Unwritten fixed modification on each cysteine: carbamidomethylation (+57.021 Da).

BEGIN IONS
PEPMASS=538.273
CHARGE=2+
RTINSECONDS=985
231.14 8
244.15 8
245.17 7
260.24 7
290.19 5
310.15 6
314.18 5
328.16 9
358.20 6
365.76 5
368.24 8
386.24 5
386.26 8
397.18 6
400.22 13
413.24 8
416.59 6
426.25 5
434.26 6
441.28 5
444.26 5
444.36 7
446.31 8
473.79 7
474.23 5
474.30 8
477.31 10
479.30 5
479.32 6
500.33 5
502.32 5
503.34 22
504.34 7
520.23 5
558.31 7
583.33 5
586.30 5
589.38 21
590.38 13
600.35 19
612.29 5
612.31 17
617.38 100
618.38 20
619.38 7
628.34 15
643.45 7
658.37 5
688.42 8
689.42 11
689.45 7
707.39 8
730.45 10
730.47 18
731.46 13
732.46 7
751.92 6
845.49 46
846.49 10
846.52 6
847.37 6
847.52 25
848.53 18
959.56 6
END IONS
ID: ETDLNGWIK [99%]
Mods: none
Chemical formula: C48H74N12O16
Cleavages seen: 7 of 8
From protein: Actin-related protein 5 (ARP5, P53946)
Location: 454-462
Neutral mass: 1074.531 Da
Explained peaks: 617.38 [y5], 845.49 [y7], 503.34 [y4], 618.38 [y5 isotope], 600.35 [y5-NH3], 730.47 [y6], 612.31 [b6-H2O], 846.49 [y7 isotope], 328.16 [b3-H2O], 231.14 [b2], 446.31 [y3], 473.79 [y8(2+)], 260.24 [y2], 504.34 [y4 isotope], 441.28 [b4-H2O], 365.76 [y6(2+)]

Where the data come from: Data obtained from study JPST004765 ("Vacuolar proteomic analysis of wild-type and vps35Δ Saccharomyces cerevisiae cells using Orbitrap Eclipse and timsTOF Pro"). Sampled organism(s): Saccharomyces cerevisiae. Sample conditions: strain: BY4741; material: isolated vacuoles; genotype: vps35 deletion; time: stationary phase. Cleaved with trypsin. MS2 resolution: low (0.5 m/z tolerance).